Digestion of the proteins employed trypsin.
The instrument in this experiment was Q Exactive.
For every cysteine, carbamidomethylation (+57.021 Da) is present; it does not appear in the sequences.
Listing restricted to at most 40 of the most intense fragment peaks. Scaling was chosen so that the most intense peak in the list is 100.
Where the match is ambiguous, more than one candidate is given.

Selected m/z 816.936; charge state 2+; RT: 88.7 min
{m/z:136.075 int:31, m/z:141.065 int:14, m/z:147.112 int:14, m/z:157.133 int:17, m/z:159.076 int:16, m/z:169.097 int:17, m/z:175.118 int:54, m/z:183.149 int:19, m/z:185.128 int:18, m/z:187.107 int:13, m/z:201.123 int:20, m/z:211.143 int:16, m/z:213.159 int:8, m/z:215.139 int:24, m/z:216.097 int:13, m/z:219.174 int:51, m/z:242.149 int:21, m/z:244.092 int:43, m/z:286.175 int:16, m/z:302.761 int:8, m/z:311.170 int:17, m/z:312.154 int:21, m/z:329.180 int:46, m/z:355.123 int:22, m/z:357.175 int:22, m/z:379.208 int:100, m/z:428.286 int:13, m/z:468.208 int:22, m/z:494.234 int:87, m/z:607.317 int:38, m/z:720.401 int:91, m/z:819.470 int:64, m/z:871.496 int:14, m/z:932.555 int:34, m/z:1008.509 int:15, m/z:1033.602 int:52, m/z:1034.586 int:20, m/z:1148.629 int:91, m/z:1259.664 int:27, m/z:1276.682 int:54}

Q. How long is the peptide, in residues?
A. Residue count: 15.

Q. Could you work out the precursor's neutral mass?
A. Subtract 1.00728 from the m/z and multiply the result by 2: 1631.857 Da.

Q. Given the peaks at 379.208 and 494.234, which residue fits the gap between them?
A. Here the gap is 115.026, a match for aspartate (D) with its residue mass of 115.027.

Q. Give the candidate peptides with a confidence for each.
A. GN[Deamidated]ALQDTLVLIDGFR
Conf.: firm

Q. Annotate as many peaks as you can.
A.
157.133  int. AL-CO
175.118  y(1)
185.128  int. AL
213.159  int. LV
215.139  int. TL
216.097  a(3)
242.149  int. LQ
244.092  b(3)
329.180  a(4)
357.175  b(4)
379.208  y(3)
468.208  b(5)-NH3
494.234  y(4)
607.317  y(5)
720.401  y(6)
819.470  y(7)
932.555  y(8)
1033.602  y(9)
1148.629  y(10)
1259.664  y(11)-NH3
1276.682  y(11)

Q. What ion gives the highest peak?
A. At m/z 379.208 the ion is y(3), which denotes the last 3 residues (GFR), charge 1+.

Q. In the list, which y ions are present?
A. y1, y3, y4, y5, y6, y7, y8, y9, y10 and y11.

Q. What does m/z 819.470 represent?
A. m/z 819.470: y(7), the last 7 residues (VLIDGFR), charge 1+.

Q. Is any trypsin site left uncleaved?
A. Count: 0.